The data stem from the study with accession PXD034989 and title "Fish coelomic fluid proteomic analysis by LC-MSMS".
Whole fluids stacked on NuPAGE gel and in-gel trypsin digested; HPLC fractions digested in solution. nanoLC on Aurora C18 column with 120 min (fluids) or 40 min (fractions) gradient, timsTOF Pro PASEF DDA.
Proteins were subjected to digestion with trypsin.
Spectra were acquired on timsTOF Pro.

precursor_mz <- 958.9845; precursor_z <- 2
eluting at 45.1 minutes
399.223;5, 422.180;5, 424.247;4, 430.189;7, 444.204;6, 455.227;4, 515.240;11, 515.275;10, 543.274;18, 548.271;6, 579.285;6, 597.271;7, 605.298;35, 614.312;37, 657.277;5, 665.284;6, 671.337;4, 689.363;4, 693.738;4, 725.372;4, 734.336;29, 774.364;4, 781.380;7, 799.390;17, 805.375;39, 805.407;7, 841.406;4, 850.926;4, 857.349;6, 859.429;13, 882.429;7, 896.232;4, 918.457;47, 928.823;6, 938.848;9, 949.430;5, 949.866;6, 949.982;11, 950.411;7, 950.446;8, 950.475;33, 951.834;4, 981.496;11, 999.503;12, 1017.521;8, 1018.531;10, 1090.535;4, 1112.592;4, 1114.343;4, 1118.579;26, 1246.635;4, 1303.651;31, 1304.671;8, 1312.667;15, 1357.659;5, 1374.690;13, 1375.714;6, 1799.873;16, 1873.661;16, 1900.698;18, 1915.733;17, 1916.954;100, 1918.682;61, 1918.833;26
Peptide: VTNDLAGQTVLAEGQSGTR (0.99)
Modified residues: none | Calculated mass: 1915.9599 Da | Error: -2.9 ppm | Explained intensity: 62% | Bonds covered: 11 of 18 | Protein match: Galactocerebrosidase (galcb, A0A8D0A5K3) | Location: 589-607 | Neutral mass: 1915.954 Da
Assigned peaks: {"1916.954": "precursor", "918.457": "y9", "805.375": "y8", "614.312": "b6", "605.298": "y6", "950.475": "precursor-NH3(2+)", "1303.651": "y13", "734.336": "y7", "1118.579": "y11", "543.274": "b5", "799.390": "b8", "1799.873": "y18-H2O", "1312.667": "b13", "1374.690": "y14", "999.503": "b10", "949.982": "precursor-H2O(2+)", "981.496": "b10-H2O", "1017.521": "y10", "781.380": "b8-H2O", "882.429": "b9-H2O", "430.189": "b4", "548.271": "y5", "444.204": "int. TNDL", "1357.659": "y14-NH3", "671.337": "b7", "1246.635": "y12", "1112.592": "b11"}